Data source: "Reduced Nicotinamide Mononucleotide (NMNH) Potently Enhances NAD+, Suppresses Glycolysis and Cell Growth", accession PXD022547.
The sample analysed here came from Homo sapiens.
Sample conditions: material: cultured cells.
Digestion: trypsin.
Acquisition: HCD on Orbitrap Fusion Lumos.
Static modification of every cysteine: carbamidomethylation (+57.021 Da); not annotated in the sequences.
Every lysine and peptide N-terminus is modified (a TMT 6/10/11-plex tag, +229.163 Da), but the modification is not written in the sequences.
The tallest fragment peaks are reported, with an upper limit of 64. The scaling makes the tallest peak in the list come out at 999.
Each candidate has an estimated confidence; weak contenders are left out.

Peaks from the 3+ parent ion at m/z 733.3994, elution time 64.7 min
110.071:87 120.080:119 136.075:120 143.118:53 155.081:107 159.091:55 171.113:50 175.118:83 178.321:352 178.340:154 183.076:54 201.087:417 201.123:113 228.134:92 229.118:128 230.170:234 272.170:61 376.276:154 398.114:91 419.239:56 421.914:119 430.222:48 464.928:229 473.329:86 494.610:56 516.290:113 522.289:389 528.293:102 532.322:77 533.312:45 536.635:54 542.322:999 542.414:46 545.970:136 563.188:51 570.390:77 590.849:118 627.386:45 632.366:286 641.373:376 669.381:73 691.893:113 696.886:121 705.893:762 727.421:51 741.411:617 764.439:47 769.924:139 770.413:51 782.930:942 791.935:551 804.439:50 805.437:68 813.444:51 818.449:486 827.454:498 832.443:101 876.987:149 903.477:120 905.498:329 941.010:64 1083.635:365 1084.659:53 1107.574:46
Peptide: RLAPITSDPTEATAVGAVEA
Reliability: 99%
Elemental formula: C92[13C]4H161N24[15N]O33; Theoretical neutral mass: 2197.1793 Da; Error: -1.3 ppm; Explained intensity: 66%; Backbone bonds with an ion: 11 of 19; From protein: Pyruvate kinase PKM (PKM, P14618); Location: 400-419; Protein's organism: Homo sapiens; Precursor neutral mass: 2197.176 Da
Peak labels:
b8 2+	542.32
b13-H2O 2+	782.93
b11 2+	705.89
b12 2+	741.41
b13 2+	791.94
b14 2+	827.45
b14-H2O 2+	818.45
y2-H2O	201.09
b10 2+	641.37
b8	1083.64
b16 2+	905.50
b10-H2O 2+	632.37
whole tag	230.17
b15 2+	876.99
internal VE	229.12
b11-H2O 2+	696.89
b9 2+	590.85
internal VE-CO	201.12
internal AVG	228.13
b3	570.39
b17 2+	941.01
internal AV-CO	143.12
internal AV	171.11
b8-H2O 2+	533.31